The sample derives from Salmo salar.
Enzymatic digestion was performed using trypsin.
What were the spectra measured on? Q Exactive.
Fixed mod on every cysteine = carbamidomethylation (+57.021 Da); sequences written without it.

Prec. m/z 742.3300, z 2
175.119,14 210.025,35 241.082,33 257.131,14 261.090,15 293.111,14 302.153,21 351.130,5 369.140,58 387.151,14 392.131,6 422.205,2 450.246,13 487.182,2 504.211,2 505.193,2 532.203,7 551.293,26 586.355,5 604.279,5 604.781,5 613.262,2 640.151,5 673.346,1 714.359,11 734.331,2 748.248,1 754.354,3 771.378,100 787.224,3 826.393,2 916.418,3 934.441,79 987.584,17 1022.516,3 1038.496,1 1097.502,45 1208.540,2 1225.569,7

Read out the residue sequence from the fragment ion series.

Precursor m/z 742.3300 at 2+ works out to 1482.645 Da neutral mass.

From a start of water plus a proton (19.018), the y ions read from the C-terminal end:
y1 175.119: +156.101 = R
y? 450.246: +275.127 = a gap, perhaps F + Q, or K + M(+15.99)
y? 551.293: +101.047 = T
y? 714.359: +163.066 = Y
y? 771.378: +57.019 = G
y? 934.441: +163.063 = Y
y? 1097.502: +163.061 = Y
y? 1225.569: +128.067 = Q
Going from the last y ion to the whole peptide (MH+): 258.08 = a mass that would fit E + E

From these steps alone: <258.08>QYYGYT<275.127>R.

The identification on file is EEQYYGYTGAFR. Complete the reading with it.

EE accounts for the 258.08 gap (calc. 258.085).
GAF accounts for the 275.127 gap (calc. 275.127).
The peptide's calculated mass is 1482.642 Da.

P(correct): 99%
Peak labels: 175.119 = y(1), 241.082 = b(2)-H2O, 369.140 = b(3)-H2O, 387.151 = b(3), 450.246 = y(4), 532.203 = b(4)-H2O, 551.293 = y(5), 604.279 = y(10)-H2O++, 604.781 = y(10)-H2O++ 13C, 714.359 = y(6), 754.354 = y(7)-NH3, 771.378 = y(7), 934.441 = y(8), 1097.502 = y(9), 1208.540 = y(10)-NH3, 1225.569 = y(10)